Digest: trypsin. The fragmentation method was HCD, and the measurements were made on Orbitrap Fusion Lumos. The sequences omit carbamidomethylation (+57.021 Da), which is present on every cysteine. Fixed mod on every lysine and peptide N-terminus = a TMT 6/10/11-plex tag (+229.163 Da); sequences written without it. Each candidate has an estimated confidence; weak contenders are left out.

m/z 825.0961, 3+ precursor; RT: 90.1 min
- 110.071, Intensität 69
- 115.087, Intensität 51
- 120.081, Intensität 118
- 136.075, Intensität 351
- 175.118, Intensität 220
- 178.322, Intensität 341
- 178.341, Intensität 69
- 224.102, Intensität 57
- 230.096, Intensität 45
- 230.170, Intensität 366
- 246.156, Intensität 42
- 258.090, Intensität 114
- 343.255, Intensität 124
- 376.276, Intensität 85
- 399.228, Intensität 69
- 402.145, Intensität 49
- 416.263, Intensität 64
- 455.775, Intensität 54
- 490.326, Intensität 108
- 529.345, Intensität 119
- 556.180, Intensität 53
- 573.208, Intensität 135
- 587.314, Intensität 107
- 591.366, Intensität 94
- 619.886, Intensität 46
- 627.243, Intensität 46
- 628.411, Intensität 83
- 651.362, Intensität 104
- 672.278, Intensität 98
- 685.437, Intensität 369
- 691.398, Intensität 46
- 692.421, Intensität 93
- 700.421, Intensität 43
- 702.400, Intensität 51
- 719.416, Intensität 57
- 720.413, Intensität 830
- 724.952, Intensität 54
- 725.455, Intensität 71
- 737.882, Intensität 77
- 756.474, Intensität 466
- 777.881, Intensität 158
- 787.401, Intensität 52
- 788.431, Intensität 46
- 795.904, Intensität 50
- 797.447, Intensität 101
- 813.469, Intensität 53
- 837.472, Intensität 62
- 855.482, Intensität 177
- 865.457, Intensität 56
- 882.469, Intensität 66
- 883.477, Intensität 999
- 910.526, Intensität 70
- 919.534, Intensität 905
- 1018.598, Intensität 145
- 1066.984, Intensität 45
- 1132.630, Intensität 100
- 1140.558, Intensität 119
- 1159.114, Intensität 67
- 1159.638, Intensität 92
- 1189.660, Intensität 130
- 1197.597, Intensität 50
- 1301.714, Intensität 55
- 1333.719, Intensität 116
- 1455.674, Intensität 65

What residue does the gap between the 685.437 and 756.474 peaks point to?
Spacing 71.037 -> alanine (A), residue mass 71.037.

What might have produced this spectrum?
LFTEYPCGSGNVYAGVLAVAR (firm)

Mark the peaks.
ion	m/z
immonium F	120.081
immonium Y	136.075
y1	175.118
internal PC-CO	230.096
intact tag	230.170
y2	246.156
internal PC	258.090
b1	343.255
y4-NH3	399.228
internal PCGS	402.145
y4	416.263
b2	490.326
y5	529.345
internal PCGSGN	573.208
b3	591.366
y6	628.411
y7	685.437
a4	692.421
b4-H2O	702.400
b4	720.413
y8	756.474
y16-NH3++	787.401
y16++	795.904
a5	855.482
b5-H2O	865.457
b5	883.477
y9	919.534
y10	1018.598
y11	1132.630
b7	1140.558
y12	1189.660
b8	1197.597
y14	1333.719
b11	1455.674

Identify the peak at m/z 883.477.
At m/z 883.477: b5, corresponding to the first 5 residues (LFTEY), charge 1+.

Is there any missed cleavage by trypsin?
Count: 0.

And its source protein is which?
Interferon regulatory factor 2-binding protein 1 (IRF2BP1, Q8IU81), residues 274 to 294.

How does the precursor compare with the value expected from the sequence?
The calculated m/z equals 825.0964; accordingly, the error equals -0.4 ppm.